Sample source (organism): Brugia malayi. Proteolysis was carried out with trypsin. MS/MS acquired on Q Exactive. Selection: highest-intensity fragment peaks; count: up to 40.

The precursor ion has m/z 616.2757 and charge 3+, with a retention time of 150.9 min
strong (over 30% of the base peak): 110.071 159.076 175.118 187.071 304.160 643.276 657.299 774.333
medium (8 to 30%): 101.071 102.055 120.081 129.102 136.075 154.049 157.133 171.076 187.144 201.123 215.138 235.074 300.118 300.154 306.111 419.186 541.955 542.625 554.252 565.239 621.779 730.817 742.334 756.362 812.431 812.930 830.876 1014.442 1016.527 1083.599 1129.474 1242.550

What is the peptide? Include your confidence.
DALSM(+15.99)ALDEELSHDER
Match probability: 99%

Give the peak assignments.
102.055 is immonium E, 110.071 is immonium H, 159.076 is a2, 175.118 is y1, 187.071 is b2, 201.123 is internal LS, 235.074 is internal SM(+15.99), 300.154 is b3, 304.160 is y2, 306.111 is internal SM(+15.99)A, 419.186 is y3, 554.252 is y14^3, 565.239 is y9^2, 621.779 is y10^2, 643.276 is y5, 657.299 is y11^2, 730.817 is y12^2, 742.334 is y13-64^2, 756.362 is y6, 774.333 is y13^2, 830.876 is y14^2, 1014.442 is y8, 1129.474 is y9, 1242.550 is y10